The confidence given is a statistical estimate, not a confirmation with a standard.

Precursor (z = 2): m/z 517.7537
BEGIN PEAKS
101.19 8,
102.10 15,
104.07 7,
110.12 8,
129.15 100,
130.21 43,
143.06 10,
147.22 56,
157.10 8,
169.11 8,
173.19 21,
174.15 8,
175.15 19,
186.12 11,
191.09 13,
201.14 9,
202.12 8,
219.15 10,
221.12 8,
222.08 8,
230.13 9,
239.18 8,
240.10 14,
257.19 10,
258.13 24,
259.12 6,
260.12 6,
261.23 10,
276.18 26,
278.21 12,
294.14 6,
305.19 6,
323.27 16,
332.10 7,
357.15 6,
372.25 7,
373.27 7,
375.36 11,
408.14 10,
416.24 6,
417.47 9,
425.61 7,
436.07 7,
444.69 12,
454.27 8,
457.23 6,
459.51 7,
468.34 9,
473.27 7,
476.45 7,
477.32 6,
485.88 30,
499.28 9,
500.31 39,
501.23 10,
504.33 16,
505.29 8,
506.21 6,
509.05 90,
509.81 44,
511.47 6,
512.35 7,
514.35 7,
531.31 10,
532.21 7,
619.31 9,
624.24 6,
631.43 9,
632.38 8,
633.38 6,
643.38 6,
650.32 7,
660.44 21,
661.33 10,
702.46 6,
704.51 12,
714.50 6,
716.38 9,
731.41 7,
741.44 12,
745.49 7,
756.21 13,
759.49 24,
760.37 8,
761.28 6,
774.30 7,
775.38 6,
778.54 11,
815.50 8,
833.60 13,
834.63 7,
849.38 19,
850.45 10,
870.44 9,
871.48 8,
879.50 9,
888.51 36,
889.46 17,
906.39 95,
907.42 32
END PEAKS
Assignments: 147.22: y1 +K; 276.18: y2 +E; 375.36: y3 +V; 504.33: y4 +E; 619.31: y5 +D; 849.38: y7 +TE; 906.39: y8 +G; 186.12: b2 +KG; 416.24: b4 +TE; 531.31: b5 +D; 660.44: b6 +E; 759.49: b7 +V; 888.51: b8 +E; 129.15: y1-H2O; 169.11: b2-NH3; 514.35: b5-NH3; 643.38: b6-NH3; 741.44: b7-H2O; 870.44: b8-H2O; 101.19: a1; 509.05: precursor-H2O++; 661.33: b6 13C; 760.37: b7 13C; 850.45: y7 13C; 889.46: b8 13C; 907.42: y8 13C
Ranked matches:
- KGTEDEVEK | 99%
Share of listed intensity explained: 46%
Cleavages seen: 7 of 8
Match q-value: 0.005
Protein: Tropomyosin beta chain (TPM2, P07951)
Taxon: Homo sapiens

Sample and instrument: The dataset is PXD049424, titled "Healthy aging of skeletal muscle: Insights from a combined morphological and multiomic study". Organism(s): Homo sapiens. Label-free proteomic profiling of healthy human skeletal muscle biopsies from two groups, to describe molecular differences in muscle under physiological conditions. The proteomes of the two groups were compared as part of a combined morphological, transcriptomic and proteomic study. Conditions of this sample: material: skeletal muscle biopsy; clinical group: healthy (no neuromuscular disorder); extract: whole tissue protein lysate, tryptic digest. Peptides were produced with trypsin as the protease. The spectra come from Orbitrap Fusion Lumos, and fragmentation was by HCD. Low-resolution MS/MS; allow 0.5 m/z on fragment masses.